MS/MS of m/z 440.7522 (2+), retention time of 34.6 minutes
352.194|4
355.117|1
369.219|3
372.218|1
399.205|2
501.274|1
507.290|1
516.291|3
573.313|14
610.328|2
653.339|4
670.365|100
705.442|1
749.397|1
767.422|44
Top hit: IPPGFPPR
Reliability: very strong, 99%
Mods: none
Elemental formula: C43H65N11O9
Intensity explained: 94%
Bond coverage: 5 of 7
Measured neutral mass: 879.490 Da
Order not fixed by the main ion series: P6-R8
Annotated peaks: 369.22 y3 | 516.29 y4 | 573.31 y5 | 670.37 y6 | 767.42 y7 | 352.19 y3-NH3 | 653.34 y6-NH3

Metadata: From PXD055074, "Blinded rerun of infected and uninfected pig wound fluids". Organism of origin: Sus scrofa domesticus. Conditions of this sample: material: wound fluid from dressing; time: 24 hours post infection (day 1); extract: endogenous peptides (30 kDa filtrate). Peptides were produced with trypsin as the protease. MS used: timsTOF HT.